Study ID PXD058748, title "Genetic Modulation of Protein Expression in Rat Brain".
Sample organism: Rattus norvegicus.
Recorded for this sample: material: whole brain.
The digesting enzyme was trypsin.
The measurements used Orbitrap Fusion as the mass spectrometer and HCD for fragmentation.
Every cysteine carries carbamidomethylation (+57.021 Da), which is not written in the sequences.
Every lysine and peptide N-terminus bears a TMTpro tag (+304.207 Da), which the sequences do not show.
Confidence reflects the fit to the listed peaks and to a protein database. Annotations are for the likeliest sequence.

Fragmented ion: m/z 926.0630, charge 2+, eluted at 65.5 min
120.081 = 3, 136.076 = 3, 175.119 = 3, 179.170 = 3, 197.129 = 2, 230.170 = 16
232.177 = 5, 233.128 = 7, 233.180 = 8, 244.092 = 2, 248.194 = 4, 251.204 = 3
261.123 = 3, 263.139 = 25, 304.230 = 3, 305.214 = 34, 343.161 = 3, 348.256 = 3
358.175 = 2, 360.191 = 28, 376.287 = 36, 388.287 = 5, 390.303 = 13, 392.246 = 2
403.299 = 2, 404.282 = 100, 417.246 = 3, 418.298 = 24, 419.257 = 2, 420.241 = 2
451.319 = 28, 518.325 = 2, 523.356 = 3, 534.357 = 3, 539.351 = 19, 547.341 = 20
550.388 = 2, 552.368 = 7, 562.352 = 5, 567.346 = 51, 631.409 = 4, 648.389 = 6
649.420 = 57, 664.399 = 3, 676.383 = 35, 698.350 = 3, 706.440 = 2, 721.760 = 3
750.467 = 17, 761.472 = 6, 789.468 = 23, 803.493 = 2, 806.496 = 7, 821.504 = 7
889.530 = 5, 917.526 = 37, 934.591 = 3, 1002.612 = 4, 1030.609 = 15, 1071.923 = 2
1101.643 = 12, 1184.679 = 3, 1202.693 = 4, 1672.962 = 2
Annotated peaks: tag ion (305.214) | a1 (390.303) | b1 (418.298) | y1 (451.319) | y2-H2O (534.357) | b2 (547.341) | y2 (552.368) | y3-H2O (631.409) | a3 (648.389) | y3 (649.420) | b3 (676.383) | y4 (750.467) | a4 (761.472) | b4 (789.468) | y5-H2O (803.493) | y5 (821.504) | a5 (889.530) | b5 (917.526) | y6 (934.591) | a6 (1002.612) | b6 (1030.609) | b7 (1101.643) | b8-H2O (1184.679) | b8 (1202.693)
Putative peptide: LEELQLATPTK
Match confidence: fairly confident
Modified residues: only the fixed ones
Calculated mass: 1850.1010 Da
Precursor error: +5.6 ppm
Explained intensity: 49%
Taxon: Rattus norvegicus
Observed mass: 1850.111 Da
Order not fixed by the main ion series: none